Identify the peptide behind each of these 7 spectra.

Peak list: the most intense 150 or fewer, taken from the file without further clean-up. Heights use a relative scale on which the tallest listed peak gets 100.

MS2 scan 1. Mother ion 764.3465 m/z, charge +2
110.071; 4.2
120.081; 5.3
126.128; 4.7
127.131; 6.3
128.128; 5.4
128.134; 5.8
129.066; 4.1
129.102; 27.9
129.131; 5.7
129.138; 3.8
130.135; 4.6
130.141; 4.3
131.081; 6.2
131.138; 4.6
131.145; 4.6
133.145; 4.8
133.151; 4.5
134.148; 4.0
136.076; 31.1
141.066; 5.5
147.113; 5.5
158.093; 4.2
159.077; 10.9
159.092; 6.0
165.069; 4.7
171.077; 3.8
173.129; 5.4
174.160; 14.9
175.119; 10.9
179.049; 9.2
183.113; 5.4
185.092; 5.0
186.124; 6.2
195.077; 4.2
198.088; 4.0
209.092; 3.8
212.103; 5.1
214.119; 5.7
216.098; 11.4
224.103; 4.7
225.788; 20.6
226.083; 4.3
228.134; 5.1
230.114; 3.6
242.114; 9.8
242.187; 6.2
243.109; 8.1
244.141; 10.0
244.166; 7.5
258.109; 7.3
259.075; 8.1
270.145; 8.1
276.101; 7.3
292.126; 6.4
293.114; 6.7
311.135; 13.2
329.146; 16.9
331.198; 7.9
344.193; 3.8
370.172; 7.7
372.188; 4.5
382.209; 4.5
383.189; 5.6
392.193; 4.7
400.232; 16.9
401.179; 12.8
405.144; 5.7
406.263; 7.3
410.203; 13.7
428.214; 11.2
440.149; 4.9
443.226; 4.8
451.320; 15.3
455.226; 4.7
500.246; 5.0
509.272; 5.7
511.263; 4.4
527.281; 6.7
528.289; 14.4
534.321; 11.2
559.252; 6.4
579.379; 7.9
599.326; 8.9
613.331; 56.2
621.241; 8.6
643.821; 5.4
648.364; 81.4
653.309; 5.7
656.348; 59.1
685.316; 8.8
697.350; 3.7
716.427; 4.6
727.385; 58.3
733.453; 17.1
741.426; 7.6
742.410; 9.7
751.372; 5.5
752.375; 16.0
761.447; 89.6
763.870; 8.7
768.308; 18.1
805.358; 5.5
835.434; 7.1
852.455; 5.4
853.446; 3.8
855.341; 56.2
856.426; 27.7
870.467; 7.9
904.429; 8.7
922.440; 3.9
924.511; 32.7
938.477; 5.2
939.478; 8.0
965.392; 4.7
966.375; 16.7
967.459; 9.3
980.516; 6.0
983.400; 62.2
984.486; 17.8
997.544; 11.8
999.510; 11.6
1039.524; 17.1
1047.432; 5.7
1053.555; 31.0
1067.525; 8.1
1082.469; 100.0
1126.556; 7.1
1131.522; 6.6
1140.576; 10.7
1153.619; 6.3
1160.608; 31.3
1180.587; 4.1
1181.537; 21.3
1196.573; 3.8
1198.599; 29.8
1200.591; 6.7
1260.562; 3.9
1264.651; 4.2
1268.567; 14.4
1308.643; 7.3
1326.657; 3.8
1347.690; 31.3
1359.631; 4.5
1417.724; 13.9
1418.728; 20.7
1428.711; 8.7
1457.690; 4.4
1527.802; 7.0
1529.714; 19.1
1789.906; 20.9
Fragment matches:
ion	m/z
imm(F)	120.08
a2	131.08
b2-H2O	141.07
b2	159.08
y1	179.05
b3-H2O	242.11
b4-H2O	329.15
b5-H2O	428.21
b6-H2O	527.28
y5	621.24
y12++	685.32
y6	768.31
y7	855.34
y8-H2O	965.39
y8-NH3	966.38
y8	983.40
y9	1082.47
y10	1181.54
y11	1268.57
ID: GTTSVVQSFNRGDC(+57.02)
Reliability: very strong
Mods: carbamidomethylation on C14
Backbone bonds with an ion: 9 of 13
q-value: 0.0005

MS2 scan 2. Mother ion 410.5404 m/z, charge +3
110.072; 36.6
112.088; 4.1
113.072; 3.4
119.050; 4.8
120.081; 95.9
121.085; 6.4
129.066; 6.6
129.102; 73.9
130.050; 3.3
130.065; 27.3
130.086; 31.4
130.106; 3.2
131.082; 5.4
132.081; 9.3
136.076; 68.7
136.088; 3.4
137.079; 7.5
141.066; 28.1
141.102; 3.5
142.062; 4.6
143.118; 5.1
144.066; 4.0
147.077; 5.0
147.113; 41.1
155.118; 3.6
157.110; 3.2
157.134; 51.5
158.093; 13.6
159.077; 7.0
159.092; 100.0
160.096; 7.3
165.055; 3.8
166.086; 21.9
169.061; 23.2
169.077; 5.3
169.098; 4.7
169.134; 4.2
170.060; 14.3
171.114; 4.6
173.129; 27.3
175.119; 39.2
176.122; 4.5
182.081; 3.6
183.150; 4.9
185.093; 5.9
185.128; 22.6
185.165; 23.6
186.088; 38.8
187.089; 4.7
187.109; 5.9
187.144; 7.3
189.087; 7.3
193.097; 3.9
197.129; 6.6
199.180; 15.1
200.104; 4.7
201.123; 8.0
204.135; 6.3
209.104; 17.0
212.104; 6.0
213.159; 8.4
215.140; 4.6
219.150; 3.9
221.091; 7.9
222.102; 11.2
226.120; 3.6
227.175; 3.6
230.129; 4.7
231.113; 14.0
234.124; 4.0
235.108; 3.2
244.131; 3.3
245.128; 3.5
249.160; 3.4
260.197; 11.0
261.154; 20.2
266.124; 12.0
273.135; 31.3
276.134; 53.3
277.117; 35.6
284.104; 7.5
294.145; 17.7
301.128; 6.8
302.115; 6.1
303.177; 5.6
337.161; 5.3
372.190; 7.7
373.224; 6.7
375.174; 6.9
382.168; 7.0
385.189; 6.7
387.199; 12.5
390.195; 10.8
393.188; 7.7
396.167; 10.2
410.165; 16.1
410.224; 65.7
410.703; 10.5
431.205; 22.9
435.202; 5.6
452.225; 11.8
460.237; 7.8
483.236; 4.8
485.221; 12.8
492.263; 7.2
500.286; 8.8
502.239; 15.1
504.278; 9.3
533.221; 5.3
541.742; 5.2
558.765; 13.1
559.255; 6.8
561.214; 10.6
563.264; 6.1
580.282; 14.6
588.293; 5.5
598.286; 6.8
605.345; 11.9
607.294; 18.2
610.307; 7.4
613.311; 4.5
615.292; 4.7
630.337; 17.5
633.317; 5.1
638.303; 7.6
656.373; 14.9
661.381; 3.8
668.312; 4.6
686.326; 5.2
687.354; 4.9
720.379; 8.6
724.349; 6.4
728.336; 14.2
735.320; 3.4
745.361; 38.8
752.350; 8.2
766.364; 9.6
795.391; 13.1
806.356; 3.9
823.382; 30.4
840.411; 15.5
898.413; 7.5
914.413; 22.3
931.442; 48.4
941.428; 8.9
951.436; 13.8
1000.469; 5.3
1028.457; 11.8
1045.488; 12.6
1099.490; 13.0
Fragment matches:
ion	m/z
imm(H)	110.07
imm(F)	120.08
imm(F) iso1	121.09
a2	157.13
imm(W)	159.09
imm(W) iso1	160.10
y1	166.09
b2	185.13
y2-H2O	276.13
y2-NH3	277.12
y2	294.15
int. AHQ	337.16
y3	431.21
int. DKAH	452.23
y4	502.24
y9++	558.77
y5-NH3	613.31
y5	630.34
y6-NH3	728.34
y6	745.36
y7-NH3	914.41
y7	931.44
y8-NH3	1028.46
y8	1045.49
y9-NH3	1099.49
ID: LANWDKAHQF
Reliability: very strong
Mods: none
Backbone bonds with an ion: 9 of 9
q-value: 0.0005

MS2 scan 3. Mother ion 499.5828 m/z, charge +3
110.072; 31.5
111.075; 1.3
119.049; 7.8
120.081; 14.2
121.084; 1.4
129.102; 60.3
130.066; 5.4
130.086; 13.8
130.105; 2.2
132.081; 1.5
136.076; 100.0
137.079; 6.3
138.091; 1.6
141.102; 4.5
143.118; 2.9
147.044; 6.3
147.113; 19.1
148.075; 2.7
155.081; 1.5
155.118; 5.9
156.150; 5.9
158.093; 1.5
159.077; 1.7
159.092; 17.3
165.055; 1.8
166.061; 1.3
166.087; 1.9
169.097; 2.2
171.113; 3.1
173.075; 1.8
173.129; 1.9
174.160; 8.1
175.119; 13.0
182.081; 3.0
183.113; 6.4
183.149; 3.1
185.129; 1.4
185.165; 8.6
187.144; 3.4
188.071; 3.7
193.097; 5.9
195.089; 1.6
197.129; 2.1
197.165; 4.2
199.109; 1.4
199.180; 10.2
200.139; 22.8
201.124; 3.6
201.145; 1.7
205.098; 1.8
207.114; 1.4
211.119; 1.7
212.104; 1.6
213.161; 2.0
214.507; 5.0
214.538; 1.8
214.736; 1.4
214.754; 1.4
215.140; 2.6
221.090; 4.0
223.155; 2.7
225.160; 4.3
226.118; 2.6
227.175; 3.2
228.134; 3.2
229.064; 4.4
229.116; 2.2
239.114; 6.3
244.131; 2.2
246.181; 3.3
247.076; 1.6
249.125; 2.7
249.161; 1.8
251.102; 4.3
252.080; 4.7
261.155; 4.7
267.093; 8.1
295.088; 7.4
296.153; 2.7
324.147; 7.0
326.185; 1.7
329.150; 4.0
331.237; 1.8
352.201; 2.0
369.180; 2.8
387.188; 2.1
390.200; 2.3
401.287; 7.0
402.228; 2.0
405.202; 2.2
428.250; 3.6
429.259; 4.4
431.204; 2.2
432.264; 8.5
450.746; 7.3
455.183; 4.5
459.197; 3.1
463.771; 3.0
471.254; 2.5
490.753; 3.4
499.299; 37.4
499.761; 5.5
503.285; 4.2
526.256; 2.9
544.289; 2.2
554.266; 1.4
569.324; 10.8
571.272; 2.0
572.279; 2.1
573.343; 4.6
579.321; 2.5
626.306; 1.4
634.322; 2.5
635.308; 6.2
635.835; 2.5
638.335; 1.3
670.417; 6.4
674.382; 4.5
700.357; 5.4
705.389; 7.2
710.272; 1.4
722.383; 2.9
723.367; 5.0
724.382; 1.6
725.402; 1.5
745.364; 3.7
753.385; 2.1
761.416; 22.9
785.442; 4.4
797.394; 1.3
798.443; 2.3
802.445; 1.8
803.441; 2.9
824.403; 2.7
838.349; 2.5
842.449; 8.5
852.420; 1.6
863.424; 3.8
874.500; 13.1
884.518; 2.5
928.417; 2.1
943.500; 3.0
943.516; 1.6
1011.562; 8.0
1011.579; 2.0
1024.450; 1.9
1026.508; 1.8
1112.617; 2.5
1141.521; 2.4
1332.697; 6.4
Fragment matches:
ion	m/z
imm(H)	110.07
imm(H) iso1	111.08
y1-H2O	129.10
y1-NH3	130.09
y1-H2O iso1	130.11
imm(Y)	136.08
imm(Y) iso1	137.08
y1	147.11
imm(W)	159.09
a2	200.14
a2 iso1	201.15
b2	228.13
y2	246.18
y3	432.26
int. MHW	455.18
b4	471.25
y4	569.32
y8++	571.27
y9-H2O++	626.31
b5	634.32
y9++	635.31
y5	700.36
b6	797.39
y6	863.42
b7	928.42
y8	1141.52
ID: NIKDYYMHWVK
Reliability: very strong
Mods: none
Backbone bonds with an ion: 9 of 10
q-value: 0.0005

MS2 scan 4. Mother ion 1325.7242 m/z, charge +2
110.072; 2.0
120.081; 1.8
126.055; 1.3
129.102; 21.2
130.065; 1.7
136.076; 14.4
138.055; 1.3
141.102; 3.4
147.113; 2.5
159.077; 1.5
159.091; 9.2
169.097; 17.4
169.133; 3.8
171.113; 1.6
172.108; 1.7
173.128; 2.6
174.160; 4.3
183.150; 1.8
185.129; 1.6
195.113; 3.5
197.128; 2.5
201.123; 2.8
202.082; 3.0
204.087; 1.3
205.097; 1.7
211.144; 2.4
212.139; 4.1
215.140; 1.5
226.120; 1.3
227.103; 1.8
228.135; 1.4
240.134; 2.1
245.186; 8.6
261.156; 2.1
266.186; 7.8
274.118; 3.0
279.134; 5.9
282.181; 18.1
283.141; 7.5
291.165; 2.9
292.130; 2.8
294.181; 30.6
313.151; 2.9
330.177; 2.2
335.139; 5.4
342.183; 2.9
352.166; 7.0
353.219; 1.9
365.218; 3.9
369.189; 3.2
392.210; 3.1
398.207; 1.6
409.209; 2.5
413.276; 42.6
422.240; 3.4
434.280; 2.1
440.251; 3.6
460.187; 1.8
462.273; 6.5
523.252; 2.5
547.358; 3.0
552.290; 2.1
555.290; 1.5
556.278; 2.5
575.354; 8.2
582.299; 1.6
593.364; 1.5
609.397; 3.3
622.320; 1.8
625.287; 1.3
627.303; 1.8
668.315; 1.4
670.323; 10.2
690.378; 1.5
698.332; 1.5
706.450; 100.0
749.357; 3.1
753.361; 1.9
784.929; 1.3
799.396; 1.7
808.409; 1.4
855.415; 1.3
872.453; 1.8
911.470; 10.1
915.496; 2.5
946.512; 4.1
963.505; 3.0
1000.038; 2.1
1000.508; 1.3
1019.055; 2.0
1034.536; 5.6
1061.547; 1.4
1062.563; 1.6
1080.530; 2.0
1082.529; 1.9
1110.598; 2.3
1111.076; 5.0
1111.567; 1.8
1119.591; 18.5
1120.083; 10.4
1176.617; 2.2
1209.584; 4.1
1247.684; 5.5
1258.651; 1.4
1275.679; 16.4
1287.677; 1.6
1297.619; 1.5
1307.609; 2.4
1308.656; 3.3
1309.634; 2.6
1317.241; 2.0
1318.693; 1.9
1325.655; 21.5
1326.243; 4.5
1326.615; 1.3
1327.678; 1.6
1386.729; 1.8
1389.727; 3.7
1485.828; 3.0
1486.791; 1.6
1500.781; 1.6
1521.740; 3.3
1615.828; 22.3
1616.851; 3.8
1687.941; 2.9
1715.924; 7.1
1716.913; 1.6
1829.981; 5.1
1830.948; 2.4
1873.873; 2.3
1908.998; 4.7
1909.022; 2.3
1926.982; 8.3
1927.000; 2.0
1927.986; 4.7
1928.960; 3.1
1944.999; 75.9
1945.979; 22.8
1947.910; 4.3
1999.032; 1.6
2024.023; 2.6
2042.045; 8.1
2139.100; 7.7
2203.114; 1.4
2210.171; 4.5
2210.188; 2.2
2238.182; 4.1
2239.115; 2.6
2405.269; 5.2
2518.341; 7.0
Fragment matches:
ion	m/z
int. PA-CO	141.10
int. PA	169.10
int. VP-CO	169.13
int. AV	171.11
int. PI-CO	183.15
int. AL	185.13
int. PP	195.11
int. VP	197.13
b2	202.08
int. PI	211.14
int. PE	227.10
y2	245.19
int. PAL	282.18
int. PPV	294.18
b3-NH3	313.15
b3	330.18
int. PIM	342.18
int. PPAV	365.22
int. DPPV	409.21
y4	413.28
int. MVND	460.19
int. PPAVP	462.27
b5	556.28
int. PPAVPI	575.35
int. PEAGAR	582.30
y6	609.40
b6	627.30
int. PIMVND	670.32
y7	706.45
b9	911.47
b18++	915.50
b21-NH3++	1061.55
b22-NH3++	1111.08
b22++	1119.59
b12	1176.62
a13	1247.68
b13-NH3	1258.65
b13	1275.68
b15	1485.83
b16	1616.85
a17	1687.94
b17	1715.92
b17 iso1	1716.91
b18	1829.98
b19-H2O	1926.98
b19-H2O iso1	1927.99
b19	1945.00
b20-H2O	2024.02
b20	2042.05
b21	2139.10
a22	2210.17
b22	2238.18
ID: NSKPEAGARPPAVPIMVNDPPVPALL
Reliability: very strong
Mods: none
Backbone bonds with an ion: 16 of 25
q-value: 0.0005

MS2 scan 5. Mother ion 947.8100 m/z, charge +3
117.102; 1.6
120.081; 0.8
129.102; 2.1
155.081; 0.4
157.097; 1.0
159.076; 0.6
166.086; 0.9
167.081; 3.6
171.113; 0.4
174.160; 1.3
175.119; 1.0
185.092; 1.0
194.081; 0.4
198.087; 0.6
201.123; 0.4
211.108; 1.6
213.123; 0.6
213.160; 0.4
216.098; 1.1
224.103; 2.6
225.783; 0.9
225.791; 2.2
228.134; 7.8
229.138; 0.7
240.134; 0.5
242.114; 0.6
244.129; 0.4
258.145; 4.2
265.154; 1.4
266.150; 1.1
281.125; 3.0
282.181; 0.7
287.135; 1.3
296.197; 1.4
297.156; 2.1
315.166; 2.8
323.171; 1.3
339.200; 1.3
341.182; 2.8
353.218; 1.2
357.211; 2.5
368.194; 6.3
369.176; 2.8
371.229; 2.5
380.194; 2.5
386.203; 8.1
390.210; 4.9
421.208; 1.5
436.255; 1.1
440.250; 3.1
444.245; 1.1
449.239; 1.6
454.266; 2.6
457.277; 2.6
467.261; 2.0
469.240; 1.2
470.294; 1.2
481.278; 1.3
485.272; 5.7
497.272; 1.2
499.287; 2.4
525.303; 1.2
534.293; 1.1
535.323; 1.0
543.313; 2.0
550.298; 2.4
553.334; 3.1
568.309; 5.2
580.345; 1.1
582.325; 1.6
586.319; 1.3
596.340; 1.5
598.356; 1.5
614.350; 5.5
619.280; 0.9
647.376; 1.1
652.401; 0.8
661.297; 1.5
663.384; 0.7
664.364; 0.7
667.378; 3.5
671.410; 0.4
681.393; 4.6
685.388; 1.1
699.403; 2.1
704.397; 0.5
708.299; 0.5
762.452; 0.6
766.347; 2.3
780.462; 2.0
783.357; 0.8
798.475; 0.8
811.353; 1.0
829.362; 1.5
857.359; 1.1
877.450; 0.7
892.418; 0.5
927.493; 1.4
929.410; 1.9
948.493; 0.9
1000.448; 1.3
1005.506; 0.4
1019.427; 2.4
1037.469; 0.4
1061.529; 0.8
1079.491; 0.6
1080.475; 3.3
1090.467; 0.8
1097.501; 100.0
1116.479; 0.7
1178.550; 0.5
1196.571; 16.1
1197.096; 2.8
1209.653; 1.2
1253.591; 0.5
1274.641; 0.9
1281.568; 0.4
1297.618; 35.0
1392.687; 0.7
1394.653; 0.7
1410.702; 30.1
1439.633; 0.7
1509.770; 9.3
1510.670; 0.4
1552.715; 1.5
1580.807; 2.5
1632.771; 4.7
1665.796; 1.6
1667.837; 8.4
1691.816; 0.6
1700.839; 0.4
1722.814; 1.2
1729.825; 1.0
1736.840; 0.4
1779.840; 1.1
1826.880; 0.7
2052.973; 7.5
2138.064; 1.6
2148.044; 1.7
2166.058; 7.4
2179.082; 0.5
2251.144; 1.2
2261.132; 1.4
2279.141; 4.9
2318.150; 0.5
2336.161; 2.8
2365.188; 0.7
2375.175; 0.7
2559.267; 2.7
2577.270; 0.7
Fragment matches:
ion	m/z
imm(F)	120.08
y1	166.09
y2	265.15
b4	444.25
y4	449.24
b5-H2O	525.30
b5	543.31
b6-H2O	596.34
b6	614.35
b23++	1197.10
y12	1209.65
b12	1274.64
b15	1632.77
b16	1729.83
b17	1826.88
b19	2052.97
a20	2138.06
b20-H2O	2148.04
b20	2166.06
a21	2251.14
b21-H2O	2261.13
b21	2279.14
b22-H2O	2318.15
b22	2336.16
b23-H2O	2375.18
b25-H2O	2559.27
b25	2577.27
ID: VDKTVAPSTC(+57.02)SKPTC(+57.02)PPPELLGGPSVF
Reliability: strong
Mods: carbamidomethylation on C10 and carbamidomethylation on C15
Backbone bonds with an ion: 14 of 26
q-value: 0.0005

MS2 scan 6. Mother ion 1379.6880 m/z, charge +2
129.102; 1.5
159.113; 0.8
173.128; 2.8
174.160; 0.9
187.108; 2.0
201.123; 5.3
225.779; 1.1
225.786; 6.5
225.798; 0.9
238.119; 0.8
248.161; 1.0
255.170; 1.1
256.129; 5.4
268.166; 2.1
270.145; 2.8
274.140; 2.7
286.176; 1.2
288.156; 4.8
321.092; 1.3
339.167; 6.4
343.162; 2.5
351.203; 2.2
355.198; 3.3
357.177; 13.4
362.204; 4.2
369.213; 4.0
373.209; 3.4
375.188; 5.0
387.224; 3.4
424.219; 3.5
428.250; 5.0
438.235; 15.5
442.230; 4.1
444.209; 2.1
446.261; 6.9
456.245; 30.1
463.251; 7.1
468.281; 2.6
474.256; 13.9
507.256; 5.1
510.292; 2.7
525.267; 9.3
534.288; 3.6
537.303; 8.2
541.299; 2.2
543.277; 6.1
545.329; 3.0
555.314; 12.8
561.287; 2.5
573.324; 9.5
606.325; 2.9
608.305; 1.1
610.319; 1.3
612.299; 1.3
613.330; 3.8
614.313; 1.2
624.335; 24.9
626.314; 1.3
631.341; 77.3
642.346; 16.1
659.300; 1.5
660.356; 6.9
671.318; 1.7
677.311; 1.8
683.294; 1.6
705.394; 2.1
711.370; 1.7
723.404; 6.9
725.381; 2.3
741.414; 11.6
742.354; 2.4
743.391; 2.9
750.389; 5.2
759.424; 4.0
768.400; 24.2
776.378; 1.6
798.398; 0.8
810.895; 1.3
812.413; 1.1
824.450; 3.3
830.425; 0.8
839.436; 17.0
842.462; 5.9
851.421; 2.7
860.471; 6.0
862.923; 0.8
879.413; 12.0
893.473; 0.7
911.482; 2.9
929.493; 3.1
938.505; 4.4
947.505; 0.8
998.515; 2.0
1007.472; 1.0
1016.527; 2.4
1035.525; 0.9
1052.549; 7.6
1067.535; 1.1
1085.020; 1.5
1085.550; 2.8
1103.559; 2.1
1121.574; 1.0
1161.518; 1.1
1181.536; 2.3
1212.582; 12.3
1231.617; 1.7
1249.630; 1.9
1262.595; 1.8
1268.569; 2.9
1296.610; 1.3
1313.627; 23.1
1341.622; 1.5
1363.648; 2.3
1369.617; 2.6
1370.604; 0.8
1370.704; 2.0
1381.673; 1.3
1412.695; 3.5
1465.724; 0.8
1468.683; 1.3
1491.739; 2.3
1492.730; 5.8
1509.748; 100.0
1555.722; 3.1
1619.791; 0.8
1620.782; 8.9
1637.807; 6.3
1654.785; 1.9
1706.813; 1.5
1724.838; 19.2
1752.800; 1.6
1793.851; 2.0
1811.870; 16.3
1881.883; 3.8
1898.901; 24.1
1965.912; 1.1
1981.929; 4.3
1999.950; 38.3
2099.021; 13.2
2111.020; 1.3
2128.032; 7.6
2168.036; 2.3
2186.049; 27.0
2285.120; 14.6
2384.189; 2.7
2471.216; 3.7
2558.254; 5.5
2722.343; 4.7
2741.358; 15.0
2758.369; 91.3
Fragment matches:
ion	m/z
y1-H2O	129.10
int. SV-CO	159.11
a2	173.13
int. SV	187.11
b2	201.12
y2	248.16
int. SSV-H2O	256.13
int. SVV-H2O	268.17
b3-H2O	270.15
int. SSV	274.14
int. SVV	286.18
b3	288.16
b4-H2O	357.18
y3	362.20
int. SSVV	373.21
b4	375.19
int. LSSV	387.22
a5	446.26
b5-H2O	456.25
y4	463.25
b5	474.26
y5	534.29
a6	545.33
b6-H2O	555.31
b6	573.32
y6-H2O	613.33
y6-NH3	614.31
y6	631.34
b7-H2O	642.35
b7	660.36
int. PVTC(+57.02)NV	671.32
b8-H2O	741.41
y7-H2O	750.39
b8	759.42
y7	768.40
y15-NH3++	810.90
y8	839.44
b9-H2O	842.46
b9	860.47
y16++	862.92
b10-H2O	929.49
y9	938.51
b10	947.51
b11-H2O	1016.53
y10-NH3	1035.53
y10	1052.55
y21-NH3++	1085.02
b12-H2O	1103.56
b12	1121.57
y11	1212.58
b13-H2O	1231.62
b13	1249.63
y12-NH3	1296.61
y12	1313.63
y13	1412.70
y14-H2O	1491.74
y14-NH3	1492.73
y14	1509.75
y15-H2O	1619.79
y15-NH3	1620.78
y15	1637.81
b17	1706.81
y16	1724.84
y17-H2O	1793.85
y17	1811.87
y18-NH3	1881.88
y18	1898.90
y19-H2O	1981.93
y19	1999.95
y20	2099.02
b21-NH3	2111.02
b21	2128.03
y21-H2O	2168.04
y21	2186.05
y22	2285.12
y23	2384.19
y24	2471.22
y25	2558.25
p	2758.37
ID: SLSSVVSVTSSSQPVTC(+57.02)NVAHPATNTK
Reliability: very strong
Mods: carbamidomethylation on C17
Backbone bonds with an ion: 24 of 26
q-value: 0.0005

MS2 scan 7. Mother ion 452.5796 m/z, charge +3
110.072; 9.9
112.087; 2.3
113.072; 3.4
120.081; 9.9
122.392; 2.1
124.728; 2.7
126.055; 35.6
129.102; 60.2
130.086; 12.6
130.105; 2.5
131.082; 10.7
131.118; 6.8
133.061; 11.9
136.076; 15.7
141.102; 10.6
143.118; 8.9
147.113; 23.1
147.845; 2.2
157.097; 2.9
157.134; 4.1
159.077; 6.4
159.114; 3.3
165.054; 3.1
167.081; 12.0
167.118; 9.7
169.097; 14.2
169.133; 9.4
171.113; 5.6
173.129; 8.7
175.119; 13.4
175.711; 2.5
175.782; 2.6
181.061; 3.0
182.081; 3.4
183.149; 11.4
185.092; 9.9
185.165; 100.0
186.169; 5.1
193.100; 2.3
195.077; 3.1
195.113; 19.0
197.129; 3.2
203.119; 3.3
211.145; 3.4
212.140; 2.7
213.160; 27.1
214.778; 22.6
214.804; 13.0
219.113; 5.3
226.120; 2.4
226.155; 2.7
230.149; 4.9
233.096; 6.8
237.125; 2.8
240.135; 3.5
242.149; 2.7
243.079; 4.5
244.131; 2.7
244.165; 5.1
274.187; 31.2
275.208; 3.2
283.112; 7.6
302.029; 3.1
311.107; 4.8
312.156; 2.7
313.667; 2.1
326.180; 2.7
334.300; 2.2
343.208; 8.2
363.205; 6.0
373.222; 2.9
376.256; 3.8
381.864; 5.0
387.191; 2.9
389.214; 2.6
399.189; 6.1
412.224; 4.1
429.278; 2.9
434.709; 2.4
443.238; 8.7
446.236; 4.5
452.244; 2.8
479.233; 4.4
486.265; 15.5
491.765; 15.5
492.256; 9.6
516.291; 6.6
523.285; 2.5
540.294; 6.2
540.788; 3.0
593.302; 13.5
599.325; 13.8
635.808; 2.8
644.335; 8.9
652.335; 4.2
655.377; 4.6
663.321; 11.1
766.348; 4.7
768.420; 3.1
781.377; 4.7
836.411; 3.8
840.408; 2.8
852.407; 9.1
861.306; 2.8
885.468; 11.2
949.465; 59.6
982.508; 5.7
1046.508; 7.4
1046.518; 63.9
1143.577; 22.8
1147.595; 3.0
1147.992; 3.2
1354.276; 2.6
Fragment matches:
ion	m/z
y1-H2O	129.10
y1-NH3	130.09
y1-H2O iso1	130.11
y1	147.11
a2	185.17
a2 iso1	186.17
b2	213.16
y2	275.21
int. PPPA	363.21
y3	376.26
y10+++	381.86
y5	652.34
y6	781.38
y7	852.41
y8-CH4SO	885.47
y8	949.47
y9	1046.52
y10	1143.58
ID: VLPPPAEEM(+15.99)TKK
Reliability: very strong
Mods: oxidation on M9
Backbone bonds with an ion: 9 of 11
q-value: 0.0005

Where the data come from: Sampled organism(s): Mus musculus. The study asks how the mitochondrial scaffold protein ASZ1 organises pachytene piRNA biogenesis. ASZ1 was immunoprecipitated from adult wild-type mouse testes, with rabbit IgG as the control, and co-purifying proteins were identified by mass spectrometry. Proteins were cut into peptides with trypsin. Acquired on Q Exactive. Processing: isotope clusters collapsed and converted to charge 1; other peaks left as measured.